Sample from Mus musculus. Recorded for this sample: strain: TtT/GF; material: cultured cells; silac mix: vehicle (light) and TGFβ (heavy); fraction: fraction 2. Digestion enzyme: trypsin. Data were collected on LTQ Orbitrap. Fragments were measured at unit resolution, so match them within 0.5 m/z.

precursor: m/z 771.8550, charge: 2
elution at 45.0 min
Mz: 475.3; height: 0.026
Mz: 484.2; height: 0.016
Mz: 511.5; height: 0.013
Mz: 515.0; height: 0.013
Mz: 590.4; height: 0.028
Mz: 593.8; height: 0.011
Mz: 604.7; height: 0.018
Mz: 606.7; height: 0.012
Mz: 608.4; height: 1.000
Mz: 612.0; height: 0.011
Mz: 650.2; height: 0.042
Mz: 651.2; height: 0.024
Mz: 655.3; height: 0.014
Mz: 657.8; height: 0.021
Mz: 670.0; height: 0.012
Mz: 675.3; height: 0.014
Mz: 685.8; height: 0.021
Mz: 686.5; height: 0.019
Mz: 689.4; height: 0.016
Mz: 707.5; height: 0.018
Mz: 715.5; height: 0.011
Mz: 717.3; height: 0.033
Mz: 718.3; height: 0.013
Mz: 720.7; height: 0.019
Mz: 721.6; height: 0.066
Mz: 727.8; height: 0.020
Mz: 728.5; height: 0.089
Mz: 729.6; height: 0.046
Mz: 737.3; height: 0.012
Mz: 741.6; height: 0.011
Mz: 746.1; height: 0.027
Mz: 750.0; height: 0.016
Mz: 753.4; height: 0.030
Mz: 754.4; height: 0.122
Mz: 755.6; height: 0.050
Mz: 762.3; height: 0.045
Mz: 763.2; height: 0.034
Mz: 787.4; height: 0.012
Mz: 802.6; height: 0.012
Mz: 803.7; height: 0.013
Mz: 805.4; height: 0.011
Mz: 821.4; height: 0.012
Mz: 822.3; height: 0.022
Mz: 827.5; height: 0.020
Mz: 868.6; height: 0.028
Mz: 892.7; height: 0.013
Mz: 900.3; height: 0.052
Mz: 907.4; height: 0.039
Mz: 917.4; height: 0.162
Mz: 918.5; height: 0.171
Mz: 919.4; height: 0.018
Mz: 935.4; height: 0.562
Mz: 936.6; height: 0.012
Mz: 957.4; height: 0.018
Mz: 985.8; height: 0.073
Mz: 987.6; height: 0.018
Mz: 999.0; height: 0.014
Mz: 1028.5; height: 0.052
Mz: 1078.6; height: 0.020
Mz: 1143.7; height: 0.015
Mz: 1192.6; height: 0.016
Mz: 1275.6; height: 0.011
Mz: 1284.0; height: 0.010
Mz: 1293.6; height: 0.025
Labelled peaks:
608.4 y5
721.6 y6
868.6 y7
1028.5 y8
822.3 b7
935.4 b8
1293.6 b11
590.4 y5-H2O
917.4 b8-H2O
918.5 b8-NH3
919.4 b8-NH3 isotope
936.6 b8 isotope
Suggested sequence: GDLNDC(cam)FIPC(cam)TPK(+6) [very high, 99%]
Monoisotopic mass: 1541.6950 Da
Mass error: +0.3 ppm
Intensity explained: 63%
Bond coverage: 5 of 12
Protein: C-1-tetrahydrofolate synthase, cytoplasmic (Mthfd1, Q922D8)
Residues: 138-150
Order taken from the database: G1-D5, P9-T11, P12-K13